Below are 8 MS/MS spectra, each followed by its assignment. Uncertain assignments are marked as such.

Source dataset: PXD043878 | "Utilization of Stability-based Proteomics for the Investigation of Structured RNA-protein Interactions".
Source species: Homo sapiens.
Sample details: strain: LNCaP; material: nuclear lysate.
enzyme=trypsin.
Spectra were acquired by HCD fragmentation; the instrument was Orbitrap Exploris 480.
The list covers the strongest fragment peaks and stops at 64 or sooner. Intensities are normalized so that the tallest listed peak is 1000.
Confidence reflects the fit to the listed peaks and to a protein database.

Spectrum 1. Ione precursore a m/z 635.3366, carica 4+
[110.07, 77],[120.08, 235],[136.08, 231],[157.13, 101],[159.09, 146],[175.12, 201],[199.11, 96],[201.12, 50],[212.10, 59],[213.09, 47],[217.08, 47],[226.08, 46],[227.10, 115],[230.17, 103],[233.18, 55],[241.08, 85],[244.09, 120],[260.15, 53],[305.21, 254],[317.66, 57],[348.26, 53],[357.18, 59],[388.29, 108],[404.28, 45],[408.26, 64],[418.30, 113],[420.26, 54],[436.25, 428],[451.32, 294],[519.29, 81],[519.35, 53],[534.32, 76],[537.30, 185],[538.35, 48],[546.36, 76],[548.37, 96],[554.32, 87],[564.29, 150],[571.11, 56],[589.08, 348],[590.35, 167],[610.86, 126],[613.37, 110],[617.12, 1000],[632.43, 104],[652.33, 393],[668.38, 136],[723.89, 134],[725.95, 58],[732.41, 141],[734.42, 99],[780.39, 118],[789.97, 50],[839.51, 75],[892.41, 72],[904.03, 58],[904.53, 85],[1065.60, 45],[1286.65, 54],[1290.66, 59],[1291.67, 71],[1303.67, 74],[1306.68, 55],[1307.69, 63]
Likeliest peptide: unidentified

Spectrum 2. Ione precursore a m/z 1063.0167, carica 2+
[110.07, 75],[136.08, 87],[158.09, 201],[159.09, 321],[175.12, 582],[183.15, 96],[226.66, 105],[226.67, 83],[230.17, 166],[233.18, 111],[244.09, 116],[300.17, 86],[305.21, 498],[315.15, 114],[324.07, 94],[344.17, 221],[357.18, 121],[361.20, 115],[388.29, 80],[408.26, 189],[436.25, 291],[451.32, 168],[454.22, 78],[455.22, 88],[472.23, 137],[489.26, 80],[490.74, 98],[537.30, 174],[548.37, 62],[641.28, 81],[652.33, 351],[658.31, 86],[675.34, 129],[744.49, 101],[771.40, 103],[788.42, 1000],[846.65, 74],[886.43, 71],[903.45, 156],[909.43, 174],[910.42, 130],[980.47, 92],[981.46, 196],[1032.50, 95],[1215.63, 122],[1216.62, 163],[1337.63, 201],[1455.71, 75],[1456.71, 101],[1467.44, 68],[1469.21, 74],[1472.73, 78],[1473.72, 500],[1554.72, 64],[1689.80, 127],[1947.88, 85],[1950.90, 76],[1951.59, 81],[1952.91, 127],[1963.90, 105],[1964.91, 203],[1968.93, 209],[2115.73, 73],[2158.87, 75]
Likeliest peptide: [TMTpro]-MTDQEAIQ[Deamidated]DLWQWR
Probability: 98%
Molecular formula: C88[13C]7H142N22[15N]2O29S
Matched intensity: 66%
Peak labels:
[110.07, 75] (unassigned),[136.08, 87] (unassigned),[158.09, 201] (y1-NH3),[159.09, 321] (immonium W),[175.12, 582] (y1),[183.15, 96] (unassigned),[226.66, 105] (unassigned),[226.67, 83] (unassigned),[230.17, 166] (unassigned),[233.18, 111] (unassigned),[244.09, 116] (internal DQ),[300.17, 86] (internal LW),[305.21, 498] (intact tag),[315.15, 114] (internal WQ),[324.07, 94] (unassigned),[344.17, 221] (y2-NH3),[357.18, 121] (unassigned),[361.20, 115] (y2),[388.29, 80] (unassigned),[408.26, 189] (a1),[436.25, 291] (b1),[451.32, 168] (unassigned),[454.22, 78] (unassigned),[455.22, 88] (unassigned),[472.23, 137] (y3-NH3),[489.26, 80] (y3),[490.74, 98] (unassigned),[537.30, 174] (b2),[548.37, 62] (unassigned),[641.28, 81] (unassigned),[652.33, 351] (b3),[658.31, 86] (y4-NH3),[675.34, 129] (y4),[744.49, 101] (unassigned),[771.40, 103] (y5-NH3),[788.42, 1000] (y5),[846.65, 74] (unassigned),[886.43, 71] (y6-NH3),[903.45, 156] (y6),[909.43, 174] (b5),[910.42, 130] (unassigned),[980.47, 92] (b6),[981.46, 196] (unassigned),[1032.50, 95] (y7),[1215.63, 122] (unassigned),[1216.62, 163] (y9),[1337.63, 201] (b9),[1455.71, 75] (y11-H2O),[1456.71, 101] (y11-NH3),[1467.44, 68] (unassigned),[1469.21, 74] (unassigned),[1472.73, 78] (unassigned),[1473.72, 500] (y11),[1554.72, 64] (unassigned),[1689.80, 127] (y13),[1947.88, 85] (unassigned),[1950.90, 76] (b13),[1951.59, 81] (unassigned),[1952.91, 127] (unassigned),[1963.90, 105] (unassigned),[1964.91, 203] (unassigned),[1968.93, 209] (unassigned),[2115.73, 73] (unassigned),[2158.87, 75] (unassigned)

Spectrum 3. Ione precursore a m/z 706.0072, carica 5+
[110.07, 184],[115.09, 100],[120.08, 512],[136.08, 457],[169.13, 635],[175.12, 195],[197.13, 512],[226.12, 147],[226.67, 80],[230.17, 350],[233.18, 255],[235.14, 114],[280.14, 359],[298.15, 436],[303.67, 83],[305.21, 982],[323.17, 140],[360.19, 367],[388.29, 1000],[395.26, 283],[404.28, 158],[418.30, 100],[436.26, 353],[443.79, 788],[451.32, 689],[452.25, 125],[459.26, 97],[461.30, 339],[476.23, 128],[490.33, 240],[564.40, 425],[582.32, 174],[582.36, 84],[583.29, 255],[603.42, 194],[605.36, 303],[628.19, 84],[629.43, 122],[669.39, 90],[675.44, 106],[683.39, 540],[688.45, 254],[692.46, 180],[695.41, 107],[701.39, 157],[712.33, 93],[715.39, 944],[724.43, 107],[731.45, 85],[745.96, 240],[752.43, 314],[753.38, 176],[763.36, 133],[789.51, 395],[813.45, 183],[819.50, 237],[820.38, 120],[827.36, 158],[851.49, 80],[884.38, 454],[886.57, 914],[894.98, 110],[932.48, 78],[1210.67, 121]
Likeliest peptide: [TMTpro]-MM[Oxidation]EN[Deamidated]GIK[TMTpro]PVYVFDGK[TMTpro]PPQLK[TMTpro] with an M+1 precursor
Probability: 90%
Molecular formula: C137[13C]28H266N28[15N]8O42S2
Matched intensity: 68%
Peak labels:
[110.07, 184] (unassigned),[115.09, 100] (unassigned),[120.08, 512] (immonium F),[136.08, 457] (immonium Y),[169.13, 635] (internal PV-CO),[175.12, 195] (unassigned),[197.13, 512] (internal PV),[226.12, 147] (internal PQ),[226.67, 80] (unassigned),[230.17, 350] (unassigned),[233.18, 255] (unassigned),[235.14, 114] (unassigned),[280.14, 359] (unassigned),[298.15, 436] (unassigned),[303.67, 83] (unassigned),[305.21, 982] (intact tag),[323.17, 140] (internal PPQ),[360.19, 367] (internal PVY),[388.29, 1000] (unassigned),[395.26, 283] (y4 2+),[404.28, 158] (unassigned),[418.30, 100] (unassigned),[436.26, 353] (b1),[443.79, 788] (y5 2+),[451.32, 689] (y1),[452.25, 125] (unassigned),[459.26, 97] (internal PVYV),[461.30, 339] (unassigned),[476.23, 128] (unassigned),[490.33, 240] (internal GK[TMTpro]),[564.40, 425] (y2),[582.32, 174] (unassigned),[582.36, 84] (unassigned),[583.29, 255] (b2),[603.42, 194] (internal GIK[TMTpro]),[605.36, 303] (internal DGK[TMTpro]),[628.19, 84] (unassigned),[629.43, 122] (internal K[TMTpro]PV),[669.39, 90] (unassigned),[675.44, 106] (y3-NH3),[683.39, 540] (unassigned),[688.45, 254] (y7 2+),[692.46, 180] (y3),[695.41, 107] (unassigned),[701.39, 157] (unassigned),[712.33, 93] (b3),[715.39, 944] (b7 2+),[724.43, 107] (unassigned),[731.45, 85] (unassigned),[745.96, 240] (y8 2+),[752.43, 314] (internal FDGK[TMTpro]),[753.38, 176] (unassigned),[763.36, 133] (b4-CH4SO),[789.51, 395] (y4),[813.45, 183] (b9 2+),[819.50, 237] (y9 2+),[820.38, 120] (b5-CH4SO),[827.36, 158] (b4),[851.49, 80] (unassigned),[884.38, 454] (b5),[886.57, 914] (y5),[894.98, 110] (b10 2+),[932.48, 78] (unassigned),[1210.67, 121] (unassigned)

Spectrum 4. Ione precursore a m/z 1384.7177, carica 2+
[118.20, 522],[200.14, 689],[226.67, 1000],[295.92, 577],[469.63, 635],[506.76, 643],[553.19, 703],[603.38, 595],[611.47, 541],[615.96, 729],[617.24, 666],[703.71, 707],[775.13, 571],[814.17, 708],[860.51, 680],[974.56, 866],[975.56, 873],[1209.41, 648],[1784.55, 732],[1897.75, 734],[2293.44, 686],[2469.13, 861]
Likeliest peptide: [TMTpro]-LANSGINVMQVADLQSINISGN[Deamidated]GF with an M+1 precursor
Probability: 25%
Alternatives: [TMTpro]-LANSGINVMQVADLQSIN[Deamidated]ISGNGF with an M+1 precursor (confidence 15%); [TMTpro]-LANSGINVMQVADLQSINISGNGF with an M+2 precursor (confidence 10%)
The 1 Da shift has two readings: isotope or deamidation.
Peak labels for the first candidate:
[118.20, 522] (unassigned),[200.14, 689] (unassigned),[226.67, 1000] (unassigned),[295.92, 577] (unassigned),[469.63, 635] (unassigned),[506.76, 643] (unassigned),[553.19, 703] (unassigned),[603.38, 595] (b3),[611.47, 541] (unassigned),[615.96, 729] (unassigned),[617.24, 666] (unassigned),[703.71, 707] (unassigned),[775.13, 571] (unassigned),[814.17, 708] (unassigned),[860.51, 680] (b6),[974.56, 866] (b7),[975.56, 873] (b7 isotope),[1209.41, 648] (unassigned),[1784.55, 732] (unassigned),[1897.75, 734] (unassigned),[2293.44, 686] (unassigned),[2469.13, 861] (unassigned)

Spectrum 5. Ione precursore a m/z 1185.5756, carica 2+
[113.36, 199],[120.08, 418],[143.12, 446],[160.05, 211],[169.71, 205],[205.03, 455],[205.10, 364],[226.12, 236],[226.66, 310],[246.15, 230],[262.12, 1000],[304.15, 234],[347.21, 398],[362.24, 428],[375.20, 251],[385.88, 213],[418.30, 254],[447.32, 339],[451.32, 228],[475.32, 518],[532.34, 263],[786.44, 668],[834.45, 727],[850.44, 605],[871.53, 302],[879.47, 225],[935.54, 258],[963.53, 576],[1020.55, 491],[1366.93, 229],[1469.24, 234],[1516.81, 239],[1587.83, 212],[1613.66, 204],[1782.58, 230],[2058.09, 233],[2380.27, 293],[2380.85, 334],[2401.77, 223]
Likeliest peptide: [TMTpro]-GIGM[Oxidation]GNIGPAGMGMEGIGFGIN
Probability: 90%
Molecular formula: C95[13C]7H165N25[15N]2O31S3
Matched intensity: 47%
Peak labels:
[113.36, 199] (unassigned),[120.08, 418] (immonium F),[143.12, 446] (unassigned),[160.05, 211] (unassigned),[169.71, 205] (unassigned),[205.03, 455] (unassigned),[205.10, 364] (unassigned),[226.12, 236] (internal GPA),[226.66, 310] (unassigned),[246.15, 230] (y2),[262.12, 1000] (internal GFG),[304.15, 234] (unassigned),[347.21, 398] (unassigned),[362.24, 428] (b1),[375.20, 251] (internal GIGF),[385.88, 213] (unassigned),[418.30, 254] (unassigned),[447.32, 339] (a2),[451.32, 228] (unassigned),[475.32, 518] (b2),[532.34, 263] (b3),[786.44, 668] (b6-CH4SO),[834.45, 727] (unassigned),[850.44, 605] (b6),[871.53, 302] (unassigned),[879.47, 225] (unassigned),[935.54, 258] (a7),[963.53, 576] (b7),[1020.55, 491] (b8),[1366.93, 229] (unassigned),[1469.24, 234] (unassigned),[1516.81, 239] (unassigned),[1587.83, 212] (unassigned),[1613.66, 204] (unassigned),[1782.58, 230] (unassigned),[2058.09, 233] (unassigned),[2380.27, 293] (unassigned),[2380.85, 334] (unassigned),[2401.77, 223] (unassigned)

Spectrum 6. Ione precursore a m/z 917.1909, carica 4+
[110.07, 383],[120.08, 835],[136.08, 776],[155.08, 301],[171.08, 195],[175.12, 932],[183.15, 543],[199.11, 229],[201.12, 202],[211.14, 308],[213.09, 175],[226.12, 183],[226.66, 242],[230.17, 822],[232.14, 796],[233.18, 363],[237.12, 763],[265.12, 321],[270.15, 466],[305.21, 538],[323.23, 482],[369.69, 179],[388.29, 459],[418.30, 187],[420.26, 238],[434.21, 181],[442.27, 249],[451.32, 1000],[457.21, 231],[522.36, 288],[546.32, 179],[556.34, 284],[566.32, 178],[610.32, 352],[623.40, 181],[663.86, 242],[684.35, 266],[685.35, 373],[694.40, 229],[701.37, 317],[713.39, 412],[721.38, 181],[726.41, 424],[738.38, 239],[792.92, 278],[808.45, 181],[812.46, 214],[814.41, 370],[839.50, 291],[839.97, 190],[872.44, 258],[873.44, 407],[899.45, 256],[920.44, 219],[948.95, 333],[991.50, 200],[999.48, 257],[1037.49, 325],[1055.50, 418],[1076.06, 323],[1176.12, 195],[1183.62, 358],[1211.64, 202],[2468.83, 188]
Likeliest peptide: [TMTpro]-M[Oxidation]SAQESTPIMN[Deamidated]GVTGPDGEDYSPWADRK[TMTpro] with an M+1 precursor
Probability: 70%
Alternatives: [TMTpro]-M[Oxidation]SAQESTPIMNGVTGPDGEDYSPWADRK[TMTpro] with an M+2 precursor (confidence 20%)
The 1 Da shift has two readings: isotope or deamidation.
Peak labels for the first candidate:
[110.07, 383] (unassigned),[120.08, 835] (unassigned),[136.08, 776] (immonium Y),[155.08, 301] (unassigned),[171.08, 195] (unassigned),[175.12, 932] (unassigned),[183.15, 543] (unassigned),[199.11, 229] (unassigned),[201.12, 202] (unassigned),[211.14, 308] (unassigned),[213.09, 175] (unassigned),[226.12, 183] (unassigned),[226.66, 242] (unassigned),[230.17, 822] (unassigned),[232.14, 796] (unassigned),[233.18, 363] (unassigned),[237.12, 763] (unassigned),[265.12, 321] (unassigned),[270.15, 466] (unassigned),[305.21, 538] (intact tag),[323.23, 482] (unassigned),[369.69, 179] (unassigned),[388.29, 459] (unassigned),[418.30, 187] (unassigned),[420.26, 238] (unassigned),[434.21, 181] (unassigned),[442.27, 249] (unassigned),[451.32, 1000] (y1),[457.21, 231] (internal PIMN[Deamidated]),[522.36, 288] (unassigned),[546.32, 179] (b3-CH4SO),[556.34, 284] (unassigned),[566.32, 178] (unassigned),[610.32, 352] (b3),[623.40, 181] (unassigned),[663.86, 242] (y8 2+),[684.35, 266] (unassigned),[685.35, 373] (unassigned),[694.40, 229] (unassigned),[701.37, 317] (unassigned),[713.39, 412] (unassigned),[721.38, 181] (y9 2+),[726.41, 424] (unassigned),[738.38, 239] (b4),[792.92, 278] (unassigned),[808.45, 181] (unassigned),[812.46, 214] (unassigned),[814.41, 370] (y11 2+),[839.50, 291] (unassigned),[839.97, 190] (unassigned),[872.44, 258] (unassigned),[873.44, 407] (unassigned),[899.45, 256] (unassigned),[920.44, 219] (y13 2+),[948.95, 333] (y14 2+),[991.50, 200] (b7-CH4SO),[999.48, 257] (y15 2+),[1037.49, 325] (b7-H2O),[1055.50, 418] (b7),[1076.06, 323] (unassigned),[1176.12, 195] (unassigned),[1183.62, 358] (unassigned),[1211.64, 202] (unassigned),[2468.83, 188] (unassigned)

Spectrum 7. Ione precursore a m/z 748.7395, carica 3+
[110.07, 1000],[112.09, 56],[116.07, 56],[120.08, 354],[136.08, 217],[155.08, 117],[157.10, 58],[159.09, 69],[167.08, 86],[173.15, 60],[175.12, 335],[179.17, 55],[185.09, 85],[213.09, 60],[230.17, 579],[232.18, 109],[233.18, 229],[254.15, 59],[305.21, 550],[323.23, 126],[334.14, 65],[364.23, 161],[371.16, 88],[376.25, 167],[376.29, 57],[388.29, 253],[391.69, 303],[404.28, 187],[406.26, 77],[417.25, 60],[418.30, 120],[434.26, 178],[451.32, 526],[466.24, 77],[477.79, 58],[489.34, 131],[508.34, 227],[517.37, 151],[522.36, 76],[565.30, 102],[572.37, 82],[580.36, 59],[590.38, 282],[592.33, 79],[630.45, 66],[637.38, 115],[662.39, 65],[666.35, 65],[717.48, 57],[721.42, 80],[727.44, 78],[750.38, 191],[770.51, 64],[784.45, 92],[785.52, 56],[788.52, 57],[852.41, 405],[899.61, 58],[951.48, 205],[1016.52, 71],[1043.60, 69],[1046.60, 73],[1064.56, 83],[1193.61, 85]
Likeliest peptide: [TMTpro]-AITHLNNNFMFGQ[Deamidated]K[TMTpro]
Probability: 99%
Molecular formula: C89[13C]14H160N22[15N]4O27S
Matched intensity: 38%
Peak labels:
[110.07, 1000] (immonium H),[112.09, 56] (unassigned),[116.07, 56] (unassigned),[120.08, 354] (immonium F),[136.08, 217] (unassigned),[155.08, 117] (unassigned),[157.10, 58] (unassigned),[159.09, 69] (unassigned),[167.08, 86] (unassigned),[173.15, 60] (unassigned),[175.12, 335] (unassigned),[179.17, 55] (unassigned),[185.09, 85] (unassigned),[213.09, 60] (unassigned),[230.17, 579] (unassigned),[232.18, 109] (unassigned),[233.18, 229] (unassigned),[254.15, 59] (unassigned),[305.21, 550] (intact tag),[323.23, 126] (unassigned),[334.14, 65] (internal FGQ[Deamidated]),[364.23, 161] (b4 2+),[371.16, 88] (unassigned),[376.25, 167] (b1),[376.29, 57] (unassigned),[388.29, 253] (unassigned),[391.69, 303] (unassigned),[404.28, 187] (unassigned),[406.26, 77] (unassigned),[417.25, 60] (unassigned),[418.30, 120] (unassigned),[434.26, 178] (unassigned),[451.32, 526] (y1),[466.24, 77] (internal THLN),[477.79, 58] (b6 2+),[489.34, 131] (b2),[508.34, 227] (unassigned),[517.37, 151] (unassigned),[522.36, 76] (unassigned),[565.30, 102] (unassigned),[572.37, 82] (b3-H2O),[580.36, 59] (y2),[590.38, 282] (b3),[592.33, 79] (unassigned),[630.45, 66] (unassigned),[637.38, 115] (y3),[662.39, 65] (unassigned),[666.35, 65] (unassigned),[717.48, 57] (unassigned),[721.42, 80] (unassigned),[727.44, 78] (b4),[750.38, 191] (unassigned),[770.51, 64] (unassigned),[784.45, 92] (y4),[785.52, 56] (unassigned),[788.52, 57] (unassigned),[852.41, 405] (unassigned),[899.61, 58] (unassigned),[951.48, 205] (unassigned),[1016.52, 71] (unassigned),[1043.60, 69] (unassigned),[1046.60, 73] (unassigned),[1064.56, 83] (unassigned),[1193.61, 85] (unassigned)

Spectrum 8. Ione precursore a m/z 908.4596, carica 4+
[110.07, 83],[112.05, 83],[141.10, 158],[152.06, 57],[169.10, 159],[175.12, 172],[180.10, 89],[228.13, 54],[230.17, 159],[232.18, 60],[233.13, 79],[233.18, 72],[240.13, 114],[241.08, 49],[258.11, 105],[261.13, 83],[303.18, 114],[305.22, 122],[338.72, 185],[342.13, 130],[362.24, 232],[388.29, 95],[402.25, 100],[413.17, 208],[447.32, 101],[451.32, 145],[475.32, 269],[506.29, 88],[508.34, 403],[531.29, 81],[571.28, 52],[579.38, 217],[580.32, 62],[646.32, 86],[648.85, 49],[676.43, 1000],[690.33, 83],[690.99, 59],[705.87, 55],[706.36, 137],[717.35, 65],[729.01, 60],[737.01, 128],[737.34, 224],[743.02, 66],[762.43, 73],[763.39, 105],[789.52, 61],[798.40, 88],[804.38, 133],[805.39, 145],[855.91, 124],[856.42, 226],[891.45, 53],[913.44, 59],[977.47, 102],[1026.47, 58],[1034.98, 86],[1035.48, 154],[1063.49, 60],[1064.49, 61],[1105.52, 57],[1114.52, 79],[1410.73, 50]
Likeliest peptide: [TMTpro]-GRGGPPGQFHDNAN[Deamidated]GGQNGTVQEIM[Oxidation]IPAGK[TMTpro] with an M+1 precursor
Probability: 80%
Peak labels:
[110.07, 83] (immonium H),[112.05, 83] (unassigned),[141.10, 158] (unassigned),[152.06, 57] (unassigned),[169.10, 159] (unassigned),[175.12, 172] (unassigned),[180.10, 89] (unassigned),[228.13, 54] (unassigned),[230.17, 159] (unassigned),[232.18, 60] (unassigned),[233.13, 79] (unassigned),[233.18, 72] (unassigned),[240.13, 114] (unassigned),[241.08, 49] (unassigned),[258.11, 105] (unassigned),[261.13, 83] (unassigned),[303.18, 114] (unassigned),[305.22, 122] (intact tag),[338.72, 185] (y4 2+),[342.13, 130] (unassigned),[362.24, 232] (b1),[388.29, 95] (unassigned),[402.25, 100] (unassigned),[413.17, 208] (unassigned),[447.32, 101] (unassigned),[451.32, 145] (y1),[475.32, 269] (unassigned),[506.29, 88] (b8 2+),[508.34, 403] (y2),[531.29, 81] (unassigned),[571.28, 52] (unassigned),[579.38, 217] (y3),[580.32, 62] (unassigned),[646.32, 86] (unassigned),[648.85, 49] (unassigned),[676.43, 1000] (y4),[690.33, 83] (unassigned),[690.99, 59] (unassigned),[705.87, 55] (b11 2+),[706.36, 137] (b11 2+ isotope),[717.35, 65] (unassigned),[729.01, 60] (unassigned),[737.01, 128] (unassigned),[737.34, 224] (unassigned),[743.02, 66] (unassigned),[762.43, 73] (unassigned),[763.39, 105] (unassigned),[789.52, 61] (y5),[798.40, 88] (b13 2+),[804.38, 133] (unassigned),[805.39, 145] (unassigned),[855.91, 124] (b14 2+),[856.42, 226] (b14 2+ isotope),[891.45, 53] (unassigned),[913.44, 59] (unassigned),[977.47, 102] (unassigned),[1026.47, 58] (unassigned),[1034.98, 86] (unassigned),[1035.48, 154] (unassigned),[1063.49, 60] (unassigned),[1064.49, 61] (unassigned),[1105.52, 57] (unassigned),[1114.52, 79] (unassigned),[1410.73, 50] (b11)